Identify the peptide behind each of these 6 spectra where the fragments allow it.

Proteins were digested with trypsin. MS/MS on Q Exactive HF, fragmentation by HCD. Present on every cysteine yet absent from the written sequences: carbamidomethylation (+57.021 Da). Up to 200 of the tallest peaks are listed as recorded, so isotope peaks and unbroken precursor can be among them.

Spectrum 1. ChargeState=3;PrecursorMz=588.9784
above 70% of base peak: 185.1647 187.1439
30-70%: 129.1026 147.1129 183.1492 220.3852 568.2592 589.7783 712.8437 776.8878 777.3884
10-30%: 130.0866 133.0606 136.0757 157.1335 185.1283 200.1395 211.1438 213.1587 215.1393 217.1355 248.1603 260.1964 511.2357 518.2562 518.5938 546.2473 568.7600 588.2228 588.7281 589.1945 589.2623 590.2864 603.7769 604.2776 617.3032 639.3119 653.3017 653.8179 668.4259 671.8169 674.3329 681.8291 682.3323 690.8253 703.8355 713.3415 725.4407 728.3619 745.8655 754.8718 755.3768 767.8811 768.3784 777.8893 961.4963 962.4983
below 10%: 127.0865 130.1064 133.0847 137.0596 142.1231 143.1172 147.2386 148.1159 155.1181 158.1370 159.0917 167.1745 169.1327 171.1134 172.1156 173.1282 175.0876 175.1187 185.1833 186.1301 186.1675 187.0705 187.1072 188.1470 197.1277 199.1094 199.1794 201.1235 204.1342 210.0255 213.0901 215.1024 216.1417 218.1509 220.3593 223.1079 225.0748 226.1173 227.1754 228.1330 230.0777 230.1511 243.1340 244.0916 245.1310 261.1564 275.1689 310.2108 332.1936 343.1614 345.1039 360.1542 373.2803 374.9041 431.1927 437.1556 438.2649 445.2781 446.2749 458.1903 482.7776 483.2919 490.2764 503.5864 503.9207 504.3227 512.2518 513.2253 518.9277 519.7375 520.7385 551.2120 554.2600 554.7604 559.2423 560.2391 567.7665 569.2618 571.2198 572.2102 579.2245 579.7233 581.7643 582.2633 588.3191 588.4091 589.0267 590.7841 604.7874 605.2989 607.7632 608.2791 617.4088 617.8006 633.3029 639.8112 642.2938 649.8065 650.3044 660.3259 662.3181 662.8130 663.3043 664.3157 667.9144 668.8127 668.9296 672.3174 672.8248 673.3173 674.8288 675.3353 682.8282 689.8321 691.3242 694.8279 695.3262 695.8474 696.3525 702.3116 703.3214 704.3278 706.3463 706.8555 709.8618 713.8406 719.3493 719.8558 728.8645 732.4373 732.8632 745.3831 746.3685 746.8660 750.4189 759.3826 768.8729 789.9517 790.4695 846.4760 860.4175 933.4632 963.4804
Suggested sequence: LVPLVQATFPENAVTK, carrying a calcium ion in place of two protons (+37.947 Da) at an undetermined site
ID confidence: possible
Annotated peaks: 129.1026 y1-H2O; 130.0866 y1-NH3; 130.1064 y1-H2O 13C; 147.1129 y1; 148.1159 y1 13C; 185.1647 a2; 186.1675 a2 13C; 201.1235 y4-NH3(2+); 213.1587 b2; 230.1511 y2-H2O; 248.1603 y2; 310.2108 b3; 663.3043 y12-NH3(2+); 671.8169 y12(2+); 672.3174 y12(2+) 13C; 672.8248 y12(2+) 13C2; 719.3493 y13-H2O(2+); 719.8558 y13-H2O(2+) 13C; 728.3619 y13(2+); 728.8645 y13(2+) 13C; 767.8811 y14-H2O(2+); 768.3784 y14-NH3(2+); 776.8878 y14(2+); 777.3884 y14(2+) 13C; 777.8893 y14(2+) 13C2

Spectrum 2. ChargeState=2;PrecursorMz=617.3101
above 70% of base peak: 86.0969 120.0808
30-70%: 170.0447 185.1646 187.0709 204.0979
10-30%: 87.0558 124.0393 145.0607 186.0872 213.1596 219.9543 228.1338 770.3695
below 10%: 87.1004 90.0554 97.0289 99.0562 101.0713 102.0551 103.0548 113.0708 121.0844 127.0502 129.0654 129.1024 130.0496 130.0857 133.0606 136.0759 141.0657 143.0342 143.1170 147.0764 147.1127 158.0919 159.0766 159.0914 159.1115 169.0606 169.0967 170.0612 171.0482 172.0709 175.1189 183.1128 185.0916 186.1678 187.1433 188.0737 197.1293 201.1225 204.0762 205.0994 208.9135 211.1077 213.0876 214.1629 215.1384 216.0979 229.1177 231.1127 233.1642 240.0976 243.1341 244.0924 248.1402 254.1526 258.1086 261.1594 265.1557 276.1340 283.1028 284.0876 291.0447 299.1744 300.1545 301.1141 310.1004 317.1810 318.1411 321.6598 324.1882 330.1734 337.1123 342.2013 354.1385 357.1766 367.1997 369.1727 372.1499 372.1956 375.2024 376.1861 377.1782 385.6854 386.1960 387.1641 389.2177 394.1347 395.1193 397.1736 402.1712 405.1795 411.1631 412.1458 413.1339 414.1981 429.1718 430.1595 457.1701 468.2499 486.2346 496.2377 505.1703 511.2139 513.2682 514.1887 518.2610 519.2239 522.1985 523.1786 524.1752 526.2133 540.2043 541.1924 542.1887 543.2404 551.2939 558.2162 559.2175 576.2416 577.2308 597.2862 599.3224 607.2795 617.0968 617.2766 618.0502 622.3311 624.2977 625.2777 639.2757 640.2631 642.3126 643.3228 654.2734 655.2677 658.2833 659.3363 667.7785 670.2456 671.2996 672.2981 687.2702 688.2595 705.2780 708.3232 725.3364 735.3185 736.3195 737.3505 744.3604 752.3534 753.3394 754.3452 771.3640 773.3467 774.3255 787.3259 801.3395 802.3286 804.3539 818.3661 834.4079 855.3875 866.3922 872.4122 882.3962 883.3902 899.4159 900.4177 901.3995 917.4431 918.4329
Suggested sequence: VLEGNEQFINA
ID confidence: confident
Mods: none
Annotated peaks: 86.0969 imm. L/I; 87.0558 imm. N; 87.1004 imm. L/I 13C; 90.0554 y1; 101.0713 imm. Q; 102.0551 imm. E; 120.0808 imm. F; 121.0844 imm. F 13C; 172.0709 int. GN; 185.1646 a2; 186.0872 y2-H2O; 186.1678 a2 13C; 187.0709 y2-NH3; 188.0737 y2-NH3 13C; 204.0979 y2; 205.0994 y2 13C; 213.1596 b2; 214.1629 b2 13C; 215.1384 int. LE-CO; 216.0979 int. NE-CO; 228.1338 int. IN; 233.1642 int. FI-CO; 240.0976 int. EQ-H2O; 243.1341 int. LE; 244.0924 int. NE; 248.1402 int. QF-CO; 258.1086 int. EQ; 261.1594 int. FI; 276.1340 int. QF; 283.1028 int. EGN-H2O; 299.1744 y3-H2O; 300.1545 y3-NH3; 301.1141 int. EGN; 317.1810 y3; 324.1882 b3-H2O; 342.2013 b3; 354.1385 int. NEQ-H2O; 372.1499 int. NEQ; 375.2024 int. FIN; 387.1641 int. EQF-H2O; 389.2177 int. QFI; 405.1795 int. EQF; 414.1981 int. LEGN; 429.1718 int. GNEQ; 430.1595 int. EGNE; 496.2377 b5-NH3; 513.2682 b5; 518.2610 int. EQFI; 519.2239 int. NEQF; 624.2977 b6-H2O; 625.2777 b6-NH3; 642.3126 b6; 752.3534 b7-H2O; 753.3394 b7-NH3; 754.3452 b7-NH3 13C; 770.3695 b7; 818.3661 y7-NH3; 899.4159 b8-H2O; 900.4177 b8-NH3; 917.4431 b8

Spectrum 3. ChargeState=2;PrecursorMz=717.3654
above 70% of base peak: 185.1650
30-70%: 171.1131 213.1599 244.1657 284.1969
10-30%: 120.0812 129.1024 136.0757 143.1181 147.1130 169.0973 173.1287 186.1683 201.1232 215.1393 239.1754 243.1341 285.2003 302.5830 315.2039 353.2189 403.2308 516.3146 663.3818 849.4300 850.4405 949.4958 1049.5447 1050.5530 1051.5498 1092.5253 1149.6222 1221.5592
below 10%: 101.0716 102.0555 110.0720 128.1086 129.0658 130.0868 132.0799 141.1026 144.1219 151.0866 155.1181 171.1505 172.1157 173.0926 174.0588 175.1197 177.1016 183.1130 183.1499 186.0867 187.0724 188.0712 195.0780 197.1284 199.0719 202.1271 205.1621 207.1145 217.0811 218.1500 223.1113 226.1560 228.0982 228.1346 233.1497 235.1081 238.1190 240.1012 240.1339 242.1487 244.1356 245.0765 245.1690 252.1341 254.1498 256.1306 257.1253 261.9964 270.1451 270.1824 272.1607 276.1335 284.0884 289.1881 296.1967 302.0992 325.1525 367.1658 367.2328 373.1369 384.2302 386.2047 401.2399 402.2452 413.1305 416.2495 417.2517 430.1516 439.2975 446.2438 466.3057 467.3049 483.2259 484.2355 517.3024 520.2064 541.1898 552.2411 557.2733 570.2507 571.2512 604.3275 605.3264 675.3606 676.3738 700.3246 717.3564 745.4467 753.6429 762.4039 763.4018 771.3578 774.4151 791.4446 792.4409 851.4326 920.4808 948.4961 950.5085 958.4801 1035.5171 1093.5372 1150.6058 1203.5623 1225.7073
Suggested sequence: VLEGN[+0.9840]EQFINAAK
ID confidence: confident
Mods: deamidation on N5
Annotated peaks: 101.0716 imm. Q; 102.0555 imm. E; 120.0812 imm. F; 129.1024 y1-H2O; 130.0868 y1-NH3; 147.1130 y1; 185.1650 a2; 186.1683 a2 13C; 201.1232 y2-NH3; 202.1271 y2-NH3 13C; 213.1599 b2; 218.1500 y2; 257.1253 int. NAA; 272.1607 y3-NH3; 284.0884 int. EGN[+0.9840]-H2O; 289.1881 y3; 302.0992 int. EGN[+0.9840]; 373.1369 int. N[+0.9840]EQ; 386.2047 y4-NH3; 403.2308 y4; 446.2438 int. FINA; 516.3146 y5; 520.2064 int. N[+0.9840]EQF; 663.3818 y6; 771.3578 b7; 774.4151 y7-NH3; 791.4446 y7; 792.4409 y7 13C; 920.4808 y8; 1035.5171 y9; 1092.5253 y10; 1093.5372 y10 13C; 1203.5623 y11-H2O; 1221.5592 y11

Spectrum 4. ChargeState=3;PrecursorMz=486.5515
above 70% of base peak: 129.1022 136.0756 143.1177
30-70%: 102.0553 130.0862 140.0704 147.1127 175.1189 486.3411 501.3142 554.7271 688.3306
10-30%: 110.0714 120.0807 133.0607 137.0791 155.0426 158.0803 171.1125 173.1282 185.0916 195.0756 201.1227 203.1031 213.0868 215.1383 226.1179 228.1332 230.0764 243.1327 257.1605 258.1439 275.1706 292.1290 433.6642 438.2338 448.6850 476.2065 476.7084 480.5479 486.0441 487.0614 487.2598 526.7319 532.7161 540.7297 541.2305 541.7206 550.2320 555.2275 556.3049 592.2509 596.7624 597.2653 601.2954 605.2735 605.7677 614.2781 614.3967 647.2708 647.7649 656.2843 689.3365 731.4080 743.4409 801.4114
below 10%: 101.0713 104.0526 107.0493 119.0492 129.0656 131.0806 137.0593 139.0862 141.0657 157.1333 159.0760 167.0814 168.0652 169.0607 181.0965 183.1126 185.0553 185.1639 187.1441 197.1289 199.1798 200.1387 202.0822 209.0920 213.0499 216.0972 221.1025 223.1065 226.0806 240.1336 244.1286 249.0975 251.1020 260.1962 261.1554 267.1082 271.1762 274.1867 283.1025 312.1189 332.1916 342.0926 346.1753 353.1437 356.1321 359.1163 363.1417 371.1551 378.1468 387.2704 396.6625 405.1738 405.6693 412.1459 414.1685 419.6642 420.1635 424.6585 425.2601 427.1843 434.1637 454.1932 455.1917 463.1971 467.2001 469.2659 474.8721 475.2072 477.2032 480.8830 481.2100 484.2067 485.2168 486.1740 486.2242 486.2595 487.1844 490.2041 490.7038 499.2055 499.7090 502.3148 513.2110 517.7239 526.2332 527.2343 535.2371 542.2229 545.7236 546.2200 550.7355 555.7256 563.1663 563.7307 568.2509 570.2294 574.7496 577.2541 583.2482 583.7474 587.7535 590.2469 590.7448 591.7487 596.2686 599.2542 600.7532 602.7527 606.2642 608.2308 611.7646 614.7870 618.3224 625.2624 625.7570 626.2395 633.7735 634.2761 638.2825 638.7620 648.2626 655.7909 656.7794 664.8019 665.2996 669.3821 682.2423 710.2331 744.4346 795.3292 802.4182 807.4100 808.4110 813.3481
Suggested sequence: no peptide assigned

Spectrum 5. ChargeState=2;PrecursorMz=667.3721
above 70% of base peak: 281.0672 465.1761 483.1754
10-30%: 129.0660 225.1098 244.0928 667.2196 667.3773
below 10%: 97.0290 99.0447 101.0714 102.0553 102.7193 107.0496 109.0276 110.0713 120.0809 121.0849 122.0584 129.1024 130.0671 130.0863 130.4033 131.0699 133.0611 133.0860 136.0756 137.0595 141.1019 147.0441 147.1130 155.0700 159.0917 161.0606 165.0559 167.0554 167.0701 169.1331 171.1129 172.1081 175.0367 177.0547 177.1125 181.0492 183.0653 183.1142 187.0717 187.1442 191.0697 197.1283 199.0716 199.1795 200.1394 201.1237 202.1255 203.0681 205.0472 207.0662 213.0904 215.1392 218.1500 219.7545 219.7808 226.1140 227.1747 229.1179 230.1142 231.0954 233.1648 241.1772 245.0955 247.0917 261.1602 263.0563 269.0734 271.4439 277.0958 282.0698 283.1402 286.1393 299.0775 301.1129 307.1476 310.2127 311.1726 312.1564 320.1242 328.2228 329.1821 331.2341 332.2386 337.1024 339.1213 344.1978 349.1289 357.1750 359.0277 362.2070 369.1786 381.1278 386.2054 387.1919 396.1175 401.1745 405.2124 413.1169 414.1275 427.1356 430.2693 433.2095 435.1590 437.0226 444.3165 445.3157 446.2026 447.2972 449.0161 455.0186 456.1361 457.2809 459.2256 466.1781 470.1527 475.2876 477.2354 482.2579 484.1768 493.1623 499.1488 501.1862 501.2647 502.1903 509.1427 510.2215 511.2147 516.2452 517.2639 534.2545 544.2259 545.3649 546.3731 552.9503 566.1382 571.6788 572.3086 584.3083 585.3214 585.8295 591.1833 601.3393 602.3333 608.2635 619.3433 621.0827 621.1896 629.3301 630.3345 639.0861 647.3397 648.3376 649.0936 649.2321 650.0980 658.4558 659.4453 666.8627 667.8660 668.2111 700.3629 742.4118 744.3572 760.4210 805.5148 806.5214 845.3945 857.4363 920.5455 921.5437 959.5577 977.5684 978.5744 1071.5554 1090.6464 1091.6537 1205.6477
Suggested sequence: GADLGDFLTLLAK
ID confidence: confident
Mods: none
Annotated peaks: 101.0714 a2; 120.0809 imm. F; 121.0849 imm. F 13C; 129.0660 b2; 129.1024 y1-H2O; 130.0863 y1-NH3; 147.1130 y1; 200.1394 y2-H2O; 201.1237 y2-NH3; 202.1255 y2-NH3 13C; 218.1500 y2; 244.0928 b3; 245.0955 b3 13C; 329.1821 a4; 331.2341 y3; 332.2386 y3 13C; 357.1750 b4; 444.3165 y4; 445.3157 y4 13C; 511.2147 b6-H2O; 545.3649 y5; 546.3731 y5 13C; 658.4558 y6; 805.5148 y7; 806.5214 y7 13C; 920.5455 y8; 921.5437 y8 13C; 959.5577 y9-H2O; 977.5684 y9; 978.5744 y9 13C; 1090.6464 y10; 1091.6537 y10 13C

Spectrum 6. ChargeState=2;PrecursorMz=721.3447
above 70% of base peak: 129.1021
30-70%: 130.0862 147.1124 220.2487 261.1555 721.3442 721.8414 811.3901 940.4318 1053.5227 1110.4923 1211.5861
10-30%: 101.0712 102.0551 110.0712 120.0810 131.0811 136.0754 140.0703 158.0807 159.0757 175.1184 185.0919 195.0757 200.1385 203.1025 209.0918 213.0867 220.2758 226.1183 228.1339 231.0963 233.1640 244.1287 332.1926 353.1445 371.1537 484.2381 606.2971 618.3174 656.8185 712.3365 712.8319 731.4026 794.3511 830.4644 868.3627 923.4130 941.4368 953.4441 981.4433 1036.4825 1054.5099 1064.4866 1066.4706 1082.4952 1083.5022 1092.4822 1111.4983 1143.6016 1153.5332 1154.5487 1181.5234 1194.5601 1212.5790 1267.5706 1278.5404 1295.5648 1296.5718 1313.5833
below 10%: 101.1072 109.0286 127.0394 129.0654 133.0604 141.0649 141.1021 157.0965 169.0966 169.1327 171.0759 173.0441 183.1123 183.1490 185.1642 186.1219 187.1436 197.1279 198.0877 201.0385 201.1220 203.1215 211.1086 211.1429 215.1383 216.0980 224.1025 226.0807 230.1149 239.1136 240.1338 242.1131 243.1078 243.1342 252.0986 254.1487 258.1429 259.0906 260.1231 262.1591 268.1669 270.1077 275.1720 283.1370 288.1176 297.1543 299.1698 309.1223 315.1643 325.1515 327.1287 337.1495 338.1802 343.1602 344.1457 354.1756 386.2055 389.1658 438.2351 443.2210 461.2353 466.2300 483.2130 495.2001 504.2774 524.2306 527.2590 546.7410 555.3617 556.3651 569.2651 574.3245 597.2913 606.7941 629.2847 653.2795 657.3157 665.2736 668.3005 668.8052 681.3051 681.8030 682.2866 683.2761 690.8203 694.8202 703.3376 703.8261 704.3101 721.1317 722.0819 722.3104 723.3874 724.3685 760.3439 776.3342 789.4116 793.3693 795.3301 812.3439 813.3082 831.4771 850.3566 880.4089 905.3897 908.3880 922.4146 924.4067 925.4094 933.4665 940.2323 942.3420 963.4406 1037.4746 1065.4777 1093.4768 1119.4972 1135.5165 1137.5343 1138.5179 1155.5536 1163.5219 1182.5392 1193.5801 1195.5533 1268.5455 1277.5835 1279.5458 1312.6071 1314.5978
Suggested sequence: ETGTLESQLEANK with a sodium ion in place of a proton (+21.982 Da); the site is not settled
ID confidence: probable
Annotated peaks: 101.0712 imm. Q; 101.1072 imm. K; 102.0551 a1; 129.1021 y1-H2O; 130.0862 y1-NH3; 131.0811 int. TG-CO; 141.0649 int. TG-H2O; 147.1124 y1; 159.0757 int. TG; 187.1436 int. TL-CO; 197.1279 int. TL-H2O; 198.0877 int. SQ-H2O; 203.1025 a2; 213.0867 b2-H2O; 215.1383 int. TL; 216.0980 int. SQ; 231.0963 b2; 243.1342 int. LE; 244.1287 y2-NH3; 260.1231 a3; 261.1555 y2; 262.1591 y2 13C; 270.1077 b3-H2O; 288.1176 b3; 315.1643 y3-NH3; 332.1926 y3; 371.1537 b4-H2O; 386.2055 y7-H2O(2+); 389.1658 b4; 443.2210 y4-H2O; 461.2353 y4; 484.2381 b5-H2O; 527.2590 y9(2+); 569.2651 y10-NH3(2+); 574.3245 y5; 597.2913 y11-H2O(2+); 606.2971 y11(2+); 606.7941 y11(2+) 13C; 653.2795 b6; 656.8185 y12(2+); 657.3157 y12(2+) 13C; 712.3365 precursor-H2O(2+); 712.8319 precursor-H2O(2+) 13C; 721.3442 precursor(2+); 721.8414 precursor(2+) 13C; 789.4116 y7; 850.3566 b8-H2O; 868.3627 b8; 922.4146 y8-H2O; 923.4130 y8-NH3; 940.4318 y8; 941.4368 y8 13C; 963.4406 b9-H2O; 981.4433 b9; 1036.4825 y9-NH3; 1053.5227 y9; 1082.4952 a10; 1083.5022 a10 13C; 1092.4822 b10-H2O; 1093.4768 b10-H2O 13C; 1110.4923 b10; 1111.4983 b10 13C; 1137.5343 y10-NH3; 1153.5332 a11; 1154.5487 y10; 1155.5536 y10 13C; 1163.5219 b11-H2O; 1181.5234 b11; 1193.5801 y11-H2O; 1194.5601 y11-NH3; 1195.5533 y11-NH3 13C; 1211.5861 y11; 1212.5790 y11 13C; 1267.5706 a12; 1278.5404 b12-NH3; 1279.5458 b12-NH3 13C; 1295.5648 b12; 1296.5718 b12 13C